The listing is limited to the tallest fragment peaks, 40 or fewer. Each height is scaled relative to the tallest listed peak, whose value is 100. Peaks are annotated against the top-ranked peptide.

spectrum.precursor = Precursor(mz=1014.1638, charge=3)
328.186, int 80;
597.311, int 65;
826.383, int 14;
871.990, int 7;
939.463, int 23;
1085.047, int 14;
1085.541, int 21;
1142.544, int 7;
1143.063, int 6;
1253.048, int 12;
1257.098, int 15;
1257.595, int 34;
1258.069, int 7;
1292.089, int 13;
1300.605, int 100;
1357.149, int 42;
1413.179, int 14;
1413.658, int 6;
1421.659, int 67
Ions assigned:
* 597.311 = y5
* 826.383 = y7 +ND
* 939.463 = y8 +I
* 1085.047 = y19++
* 1142.544 = y20++ +D
* 1257.098 = y22++ +ND
* 1300.605 = y23++ +S
* 1357.149 = y24++ +I
* 1421.659 = y25++ +E
* 328.186 = b3 +VVE
* 1292.089 = y23-NH3++
* 1413.179 = y25-NH3++
* 1085.541 = y19++ M+1
* 1257.595 = y22++ M+1
First choice: VVEISNDDAWVRDTGPTFVINDHGEVR
Confidence: moderate, 80%
Alternative assignments: VVELSNDDAWVRDTGPTFVINDHGEVR (very low, 10%)

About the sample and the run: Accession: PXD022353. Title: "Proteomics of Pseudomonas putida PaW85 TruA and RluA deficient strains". The sample was taken from Pseudomonas putida KT2440. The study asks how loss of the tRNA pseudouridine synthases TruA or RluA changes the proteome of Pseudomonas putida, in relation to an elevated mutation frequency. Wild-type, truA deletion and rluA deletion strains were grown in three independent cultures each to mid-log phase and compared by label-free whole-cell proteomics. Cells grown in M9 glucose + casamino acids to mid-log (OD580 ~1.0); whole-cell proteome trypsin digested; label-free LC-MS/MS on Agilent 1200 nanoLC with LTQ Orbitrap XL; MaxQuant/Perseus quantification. Enzymatic digestion was performed using trypsin. Instrument | LTQ Orbitrap XL.